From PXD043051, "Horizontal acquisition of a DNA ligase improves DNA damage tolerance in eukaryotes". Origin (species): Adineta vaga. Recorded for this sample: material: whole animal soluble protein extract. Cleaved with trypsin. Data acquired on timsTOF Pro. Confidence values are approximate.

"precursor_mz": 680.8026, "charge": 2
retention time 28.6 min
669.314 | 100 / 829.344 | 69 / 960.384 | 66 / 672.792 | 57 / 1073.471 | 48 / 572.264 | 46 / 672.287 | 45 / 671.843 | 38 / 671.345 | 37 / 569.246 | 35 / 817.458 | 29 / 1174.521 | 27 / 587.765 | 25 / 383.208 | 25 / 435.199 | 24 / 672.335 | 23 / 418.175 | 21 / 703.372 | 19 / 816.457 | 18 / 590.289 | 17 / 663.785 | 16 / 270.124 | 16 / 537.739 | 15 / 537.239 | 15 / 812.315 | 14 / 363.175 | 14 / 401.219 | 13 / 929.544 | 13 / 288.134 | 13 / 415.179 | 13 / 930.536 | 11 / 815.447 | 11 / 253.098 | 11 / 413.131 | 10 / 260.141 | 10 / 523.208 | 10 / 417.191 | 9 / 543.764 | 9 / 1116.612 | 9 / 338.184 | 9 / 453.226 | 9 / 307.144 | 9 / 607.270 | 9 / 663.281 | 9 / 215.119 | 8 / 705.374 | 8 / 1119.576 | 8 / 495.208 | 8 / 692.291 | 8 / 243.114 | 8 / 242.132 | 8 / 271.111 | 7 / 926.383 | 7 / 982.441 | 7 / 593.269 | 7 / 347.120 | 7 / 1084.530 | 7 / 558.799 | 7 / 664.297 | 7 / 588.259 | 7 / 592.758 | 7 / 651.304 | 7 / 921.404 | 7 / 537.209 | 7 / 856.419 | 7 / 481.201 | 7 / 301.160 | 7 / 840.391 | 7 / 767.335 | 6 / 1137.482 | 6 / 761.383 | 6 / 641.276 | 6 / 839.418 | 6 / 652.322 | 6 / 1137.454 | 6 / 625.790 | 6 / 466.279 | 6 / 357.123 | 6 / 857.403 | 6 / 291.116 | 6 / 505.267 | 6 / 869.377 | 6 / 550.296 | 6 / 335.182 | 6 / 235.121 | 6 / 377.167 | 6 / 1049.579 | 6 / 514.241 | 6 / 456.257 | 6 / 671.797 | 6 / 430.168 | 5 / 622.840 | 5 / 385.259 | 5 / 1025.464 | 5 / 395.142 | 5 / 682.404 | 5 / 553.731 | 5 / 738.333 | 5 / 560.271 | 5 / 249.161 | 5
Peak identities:
| m/z | ion |
|---|---|
| 307.144 | y2+ |
| 435.199 | y3+ |
| 572.264 | y4+ |
| 669.314 | y5+ |
| 829.344 | y6+ |
| 415.179 | y6++ |
| 960.384 | y7+ |
| 1073.471 | y8+ |
| 537.239 | y8++ |
| 1174.521 | y9+ |
| 587.765 | y9++ |
| 288.134 | b2+ |
| 401.219 | b3+ |
| 692.291 | b5+ |
| 417.191 | y3-H2O+ |
| 418.175 | y3-NH3+ |
| 812.315 | y6-NH3+ |
| 270.124 | b2-H2O+ |
| 383.208 | b3-H2O+ |
| 260.141 | a2+ |
| 664.297 | a5+ |
| 671.797 | precursor-H2O++ |
| 672.287 | precursor-NH3++ |
| 235.121 | internal-PH |
| 363.175 | internal-PHQ |
| 523.208 | internal-C[Carbamidomethyl]PHQ |
| 537.739 | y8++ isotope |
| 672.792 | precursor-NH3++ isotope |
Likeliest peptide: WTLMC[Carbamidomethyl]PHQC[Carbamidomethyl]K, 99%
PTMs: carbamidomethylation on C5 and carbamidomethylation on C9
Formula: C58H89N17O15S3
Mass error: +1.5 ppm
Intensity explained: 52%
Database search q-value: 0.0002
Measured neutral mass: 1359.591 Da